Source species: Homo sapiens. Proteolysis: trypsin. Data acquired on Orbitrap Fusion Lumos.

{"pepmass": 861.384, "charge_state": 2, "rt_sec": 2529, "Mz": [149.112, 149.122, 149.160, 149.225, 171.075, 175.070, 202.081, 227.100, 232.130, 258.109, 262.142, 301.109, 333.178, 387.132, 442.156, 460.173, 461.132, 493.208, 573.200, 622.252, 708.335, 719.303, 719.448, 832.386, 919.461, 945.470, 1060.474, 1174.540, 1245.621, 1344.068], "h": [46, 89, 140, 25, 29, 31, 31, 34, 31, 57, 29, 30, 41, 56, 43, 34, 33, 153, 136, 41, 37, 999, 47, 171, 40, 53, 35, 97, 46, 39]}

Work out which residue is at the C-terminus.
K, that is, lysine.

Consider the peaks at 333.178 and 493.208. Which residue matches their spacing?
Gap of 160.030 observed, consistent with residue mass 160.031 for cysteine (C) with carbamidomethylation.

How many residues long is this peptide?
16 residues long.

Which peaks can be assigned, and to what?
175.070 (b2) | 202.081 (int SN) | 258.109 (b3-H2O) | 262.142 (y2) | 333.178 (y3) | 387.132 (int PEC(+57.02)) | 493.208 (y4) | 573.200 (int PEC(+57.02)AD) | 622.252 (y5) | 719.303 (y6) | 832.386 (y7) | 945.470 (y8) | 1174.540 (y10)

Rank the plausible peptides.
* SSTSNANDIIPEC(+57.02)ADK (0.99)

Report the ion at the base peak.
m/z 719.303 is due to y6, that is, the last 6 residues (PECADK), charge 1+.

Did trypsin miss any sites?
Zero.

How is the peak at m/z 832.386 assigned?
That's y7 at m/z 832.386, in other words the last 7 residues (IPECADK), charge 1+.